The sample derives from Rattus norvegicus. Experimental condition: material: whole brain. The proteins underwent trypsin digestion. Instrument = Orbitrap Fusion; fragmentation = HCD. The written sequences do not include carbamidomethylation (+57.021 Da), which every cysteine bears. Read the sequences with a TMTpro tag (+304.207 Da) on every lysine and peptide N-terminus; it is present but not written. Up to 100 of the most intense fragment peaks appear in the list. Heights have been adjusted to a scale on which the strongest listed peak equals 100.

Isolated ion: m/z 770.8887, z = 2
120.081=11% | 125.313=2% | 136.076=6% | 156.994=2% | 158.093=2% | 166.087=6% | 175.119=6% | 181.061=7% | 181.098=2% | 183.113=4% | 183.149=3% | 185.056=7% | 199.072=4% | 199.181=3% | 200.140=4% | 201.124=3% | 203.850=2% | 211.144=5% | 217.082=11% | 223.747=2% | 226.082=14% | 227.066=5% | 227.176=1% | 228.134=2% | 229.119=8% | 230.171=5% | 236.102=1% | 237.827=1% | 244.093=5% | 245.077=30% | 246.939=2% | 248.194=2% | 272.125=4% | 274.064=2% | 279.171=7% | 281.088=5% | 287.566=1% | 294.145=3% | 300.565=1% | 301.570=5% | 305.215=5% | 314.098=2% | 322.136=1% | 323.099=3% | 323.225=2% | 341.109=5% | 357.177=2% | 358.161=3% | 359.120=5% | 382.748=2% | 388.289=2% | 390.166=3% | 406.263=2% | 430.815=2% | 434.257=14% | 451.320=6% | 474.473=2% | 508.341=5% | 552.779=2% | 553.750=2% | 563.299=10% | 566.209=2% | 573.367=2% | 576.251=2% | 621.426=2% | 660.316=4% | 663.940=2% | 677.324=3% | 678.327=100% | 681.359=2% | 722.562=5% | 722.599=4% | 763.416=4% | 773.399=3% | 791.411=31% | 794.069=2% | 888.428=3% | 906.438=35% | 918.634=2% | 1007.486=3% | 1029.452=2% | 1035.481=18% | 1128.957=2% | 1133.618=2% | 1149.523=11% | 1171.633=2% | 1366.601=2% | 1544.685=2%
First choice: EEDIDENLLF
Estimated confidence: 99%
Competing matches: none
Modified residues: only the fixed ones
Formula: C62[13C]7H106N12[15N]2O25
Theoretical neutral mass: 1539.7629 Da
Precursor mass error: -0.0 ppm
Matched intensity: 71%
Backbone bonds with an ion: 9 of 9
Observed mass: 1539.763 Da
Residues whose order the peaks leave open: none
Fragment annotation:
Imm-F	120.08
y1	166.09
internal LL-CO	199.18
internal NL-CO	200.14
internal DI-CO	201.12
internal ED-CO	217.08
internal EN-H2O	226.08
internal ED-H2O	227.07
internal LL	227.18
internal NL	228.13
internal DI	229.12
internal EN	244.09
internal ED	245.08
y2	279.17
whole tag	305.22
internal DEN-H2O	341.11
internal ENL	357.18
internal EDI	358.16
internal DEN	359.12
a1	406.26
b1	434.26
b2	563.30
b3-H2O	660.32
b3	678.33
a4	763.42
b4-H2O	773.40
b4	791.41
b5-H2O	888.43
b5	906.44
a6	1007.49
b6	1035.48
b7	1149.52